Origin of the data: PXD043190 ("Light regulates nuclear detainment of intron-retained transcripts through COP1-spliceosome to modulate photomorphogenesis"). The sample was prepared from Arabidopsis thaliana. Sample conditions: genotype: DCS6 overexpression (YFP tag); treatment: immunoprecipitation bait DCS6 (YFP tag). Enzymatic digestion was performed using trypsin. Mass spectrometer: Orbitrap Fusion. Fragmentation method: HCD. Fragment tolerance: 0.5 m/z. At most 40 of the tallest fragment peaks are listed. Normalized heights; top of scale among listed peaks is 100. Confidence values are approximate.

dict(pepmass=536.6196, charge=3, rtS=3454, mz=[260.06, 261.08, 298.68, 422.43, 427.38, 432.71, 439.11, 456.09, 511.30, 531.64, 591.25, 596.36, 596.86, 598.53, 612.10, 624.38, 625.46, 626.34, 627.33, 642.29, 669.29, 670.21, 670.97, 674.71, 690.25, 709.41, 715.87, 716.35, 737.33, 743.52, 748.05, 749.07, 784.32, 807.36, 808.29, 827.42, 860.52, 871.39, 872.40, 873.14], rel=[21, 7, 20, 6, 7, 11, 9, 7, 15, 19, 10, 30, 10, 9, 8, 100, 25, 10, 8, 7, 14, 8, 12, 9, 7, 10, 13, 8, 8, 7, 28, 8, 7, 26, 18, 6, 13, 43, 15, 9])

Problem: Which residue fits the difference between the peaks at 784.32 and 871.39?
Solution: With a residue mass of 87.03, serine (S) matches the gap of 87.07.

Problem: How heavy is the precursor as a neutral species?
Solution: 1606.837 Da, obtained as 3 × (m/z − 1.00728).

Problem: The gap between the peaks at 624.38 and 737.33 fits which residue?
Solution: The spacing of 112.95 matches leucine or isoleucine (L/I), whose residue mass is 113.08.

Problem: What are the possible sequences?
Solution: ISRPGLISDFM[Oxidation]DLK [0.99]

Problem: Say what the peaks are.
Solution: 624.38 = b(6); 871.39 = y(7); 596.36 = a(6); 748.05 = y(13) 2+; 625.46 = b(6) iso1; 260.06 = y(2); 872.40 = y(7) iso1; 511.30 = b(5); 669.29 = y(5); 674.71 = b(12) 2+; 670.21 = y(5) iso1; 737.33 = b(7); 784.32 = y(6); 427.38 = y(7)-H2O 2+

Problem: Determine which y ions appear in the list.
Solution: y2, y5, y6, y7 and y13.

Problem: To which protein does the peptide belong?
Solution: Cold-responsive protein kinase 1 (CRPK1, Q93YN1), residues 325 to 338 (shared; other genes: 1).